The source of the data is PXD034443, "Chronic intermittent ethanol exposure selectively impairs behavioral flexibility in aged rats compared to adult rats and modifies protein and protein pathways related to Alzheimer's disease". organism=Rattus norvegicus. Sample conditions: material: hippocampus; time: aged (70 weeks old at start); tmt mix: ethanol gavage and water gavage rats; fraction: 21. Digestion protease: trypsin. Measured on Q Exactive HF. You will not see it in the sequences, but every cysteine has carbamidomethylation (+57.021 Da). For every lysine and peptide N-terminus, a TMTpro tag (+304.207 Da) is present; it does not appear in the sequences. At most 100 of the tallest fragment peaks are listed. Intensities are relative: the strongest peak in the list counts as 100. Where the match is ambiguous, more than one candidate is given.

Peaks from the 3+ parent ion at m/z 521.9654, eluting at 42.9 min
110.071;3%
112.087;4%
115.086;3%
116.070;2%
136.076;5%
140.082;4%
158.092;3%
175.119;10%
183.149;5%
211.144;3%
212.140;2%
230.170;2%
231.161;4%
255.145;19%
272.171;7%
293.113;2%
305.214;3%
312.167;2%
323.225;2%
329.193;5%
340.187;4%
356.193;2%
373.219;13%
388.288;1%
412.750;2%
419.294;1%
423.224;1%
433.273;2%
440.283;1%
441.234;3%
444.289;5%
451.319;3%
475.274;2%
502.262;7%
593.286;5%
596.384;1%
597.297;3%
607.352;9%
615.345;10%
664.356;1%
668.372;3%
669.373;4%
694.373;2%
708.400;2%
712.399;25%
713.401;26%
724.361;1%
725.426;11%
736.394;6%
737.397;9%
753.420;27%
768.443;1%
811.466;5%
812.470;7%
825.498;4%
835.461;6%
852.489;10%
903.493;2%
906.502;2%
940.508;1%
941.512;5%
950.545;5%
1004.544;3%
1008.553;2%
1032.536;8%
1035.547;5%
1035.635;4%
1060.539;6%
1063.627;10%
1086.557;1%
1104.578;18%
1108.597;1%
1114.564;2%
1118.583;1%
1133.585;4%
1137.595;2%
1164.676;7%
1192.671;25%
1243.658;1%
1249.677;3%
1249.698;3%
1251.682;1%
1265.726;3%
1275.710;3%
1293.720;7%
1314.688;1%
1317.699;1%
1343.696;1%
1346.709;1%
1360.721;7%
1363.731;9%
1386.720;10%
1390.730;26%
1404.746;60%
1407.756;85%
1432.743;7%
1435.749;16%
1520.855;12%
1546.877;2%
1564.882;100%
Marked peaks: [(175.119, "y1+ +R"), (272.171, "y2+ +P"), (373.219, "y3+ +T"), (502.262, "y4+ +E"), (615.345, "y5+ +L"), (712.399, "y6+ +P"), (811.466, "y7+ +V"), (940.508, "y8+ +E"), (231.161, "b1++ +R"), (753.420, "b3+ +YE"), (852.489, "b4+ +V"), (475.274, "b5++ +P"), (158.092, "y1-NH3+"), (255.145, "y2-NH3+"), (356.193, "y3-NH3+"), (607.352, "b2-NH3+"), (736.394, "b3-NH3+"), (835.461, "b4-NH3+"), (596.384, "a2+"), (725.426, "a3+"), (340.187, "internal PLE"), (441.234, "internal PLET"), (112.087, "R-NH3 immonium"), (136.076, "Y immonium"), (305.214, "intact tag")]
Candidate peptides:
1) RYEVPLETPR, probability 0.99
Precursor error: +0.2 ppm
Matched intensity: 25%
Backbone bonds with an ion: 9 of 9
Source protein: Lysosomal alpha-glucosidase (Gaa, Q6P7A9)